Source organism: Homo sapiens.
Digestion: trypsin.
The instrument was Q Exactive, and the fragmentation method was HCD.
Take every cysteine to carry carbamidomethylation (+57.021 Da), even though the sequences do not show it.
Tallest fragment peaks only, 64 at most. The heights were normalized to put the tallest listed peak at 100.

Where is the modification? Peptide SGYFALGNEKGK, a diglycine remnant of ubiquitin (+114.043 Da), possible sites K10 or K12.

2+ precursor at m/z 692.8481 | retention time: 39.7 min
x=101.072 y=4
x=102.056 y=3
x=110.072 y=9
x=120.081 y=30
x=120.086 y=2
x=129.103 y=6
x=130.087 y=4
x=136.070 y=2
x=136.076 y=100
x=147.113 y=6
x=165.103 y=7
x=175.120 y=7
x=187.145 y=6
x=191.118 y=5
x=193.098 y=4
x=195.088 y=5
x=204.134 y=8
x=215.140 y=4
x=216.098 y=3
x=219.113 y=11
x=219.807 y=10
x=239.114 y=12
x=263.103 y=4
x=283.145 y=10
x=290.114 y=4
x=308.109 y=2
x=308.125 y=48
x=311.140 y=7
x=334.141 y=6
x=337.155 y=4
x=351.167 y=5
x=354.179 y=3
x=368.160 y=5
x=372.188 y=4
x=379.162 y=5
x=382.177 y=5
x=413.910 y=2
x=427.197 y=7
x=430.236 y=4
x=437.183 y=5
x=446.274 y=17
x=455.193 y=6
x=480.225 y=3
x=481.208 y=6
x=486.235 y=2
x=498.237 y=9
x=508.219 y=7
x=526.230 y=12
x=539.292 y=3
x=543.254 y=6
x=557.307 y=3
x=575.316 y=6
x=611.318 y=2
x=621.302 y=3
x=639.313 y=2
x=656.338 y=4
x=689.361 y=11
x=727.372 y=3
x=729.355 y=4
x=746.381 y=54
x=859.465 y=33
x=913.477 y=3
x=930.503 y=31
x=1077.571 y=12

Site assignment: K10 (SGYFALGNEK(gg)GK). The signal assigned to y1 at 147.113 and y2 at 204.134 is compatible with K10 and not with K12.

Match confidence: 0.99
Assignments: 102.056 -> imm. E, 120.081 -> imm. F, 129.103 -> y1-H2O, 130.087 -> y1-NH3, 136.076 -> imm. Y, 147.113 -> y1, 191.118 -> int. FA-CO, 204.134 -> y2, 219.113 -> int. FA, 283.145 -> int. YF-CO, 290.114 -> b3-H2O, 308.125 -> b3, 311.140 -> int. YF, 354.179 -> int. EK(gg)-H2O, 368.160 -> int. GYF, 372.188 -> int. EK(gg), 382.177 -> int. YFA, 427.197 -> a4, 430.236 -> y7++, 437.183 -> b4-H2O, 446.274 -> y3, 455.193 -> b4, 486.235 -> int. NEK(gg), 498.237 -> a5, 508.219 -> b5-H2O, 526.230 -> b5, 539.292 -> y9++, 543.254 -> int. GNEK(gg), 557.307 -> y4-H2O, 575.316 -> y4, 611.318 -> a6, 621.302 -> b6-H2O, 639.313 -> b6, 689.361 -> y5, 729.355 -> y6-NH3, 746.381 -> y6, 859.465 -> y7, 913.477 -> y8-NH3, 930.503 -> y8, 1077.571 -> y9